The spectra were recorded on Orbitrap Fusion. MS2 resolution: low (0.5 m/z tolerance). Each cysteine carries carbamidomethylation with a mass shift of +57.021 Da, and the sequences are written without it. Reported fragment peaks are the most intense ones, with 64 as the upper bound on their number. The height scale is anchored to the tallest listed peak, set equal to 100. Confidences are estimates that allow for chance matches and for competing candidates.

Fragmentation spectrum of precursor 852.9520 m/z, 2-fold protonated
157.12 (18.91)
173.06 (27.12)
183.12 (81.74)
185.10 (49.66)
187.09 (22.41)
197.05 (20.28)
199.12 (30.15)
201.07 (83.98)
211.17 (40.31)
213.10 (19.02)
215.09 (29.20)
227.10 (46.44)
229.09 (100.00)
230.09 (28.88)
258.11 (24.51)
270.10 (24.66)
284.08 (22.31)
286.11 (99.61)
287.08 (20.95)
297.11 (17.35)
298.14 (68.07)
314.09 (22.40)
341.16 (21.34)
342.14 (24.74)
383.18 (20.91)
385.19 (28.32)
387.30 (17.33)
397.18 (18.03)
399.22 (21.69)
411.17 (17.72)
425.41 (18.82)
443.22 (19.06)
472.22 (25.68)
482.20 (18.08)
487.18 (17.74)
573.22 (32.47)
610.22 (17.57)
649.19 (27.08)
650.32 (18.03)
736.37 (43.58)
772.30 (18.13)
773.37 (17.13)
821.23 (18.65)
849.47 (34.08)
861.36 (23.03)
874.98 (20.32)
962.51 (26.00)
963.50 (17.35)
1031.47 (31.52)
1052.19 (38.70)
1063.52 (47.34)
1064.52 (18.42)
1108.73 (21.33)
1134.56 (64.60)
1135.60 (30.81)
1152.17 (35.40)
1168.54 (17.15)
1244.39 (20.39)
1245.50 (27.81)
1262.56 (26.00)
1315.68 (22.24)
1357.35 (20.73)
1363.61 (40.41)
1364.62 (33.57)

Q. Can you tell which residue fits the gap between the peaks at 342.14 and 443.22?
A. They sit 101.08 apart, and that matches threonine (T) (residue mass 101.05).

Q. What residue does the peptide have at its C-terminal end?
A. Residue: lysine (K).

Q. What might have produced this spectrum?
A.
1) DLITQATLLYTMADK[Label:13C(6)15N(2)]: confident, 99%

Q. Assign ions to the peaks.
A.
| m/z | ion |
|---|---|
| 229.09 | b2+ |
| 201.07 | a2+ |
| 1134.56 | y10+ |
| 1063.52 | y9+ |
| 736.37 | y6+ |
| 1363.61 | y12+ |
| 211.17 | b2-H2O+ |
| 849.47 | y7+ |
| 573.22 | y5+ |
| 1135.60 | y10+ iso1 |
| 962.51 | y8+ |
| 1262.56 | y11+ |
| 472.22 | y4+ |
| 342.14 | b3+ |
| 270.10 | y2+ |
| 314.09 | a3+ |
| 341.16 | y3+ |
| 443.22 | b4+ |
| 425.41 | y7++ |
| 1064.52 | y9+ iso1 |
| 482.20 | y8++ |
| 963.50 | y8+ iso1 |

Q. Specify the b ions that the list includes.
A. b2, b3 and b4.

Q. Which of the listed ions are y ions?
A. y2, y3, y4, y5, y6, y7, y8, y9, y10, y11 and y12.

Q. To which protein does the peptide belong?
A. RNA polymerase-associated protein CTR9 homolog (CTR9, Q6PD62), residues 108 to 122.

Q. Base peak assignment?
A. The peak at m/z 229.09 belongs to b2+, i.e. the first 2 residues (DL), charge 1+.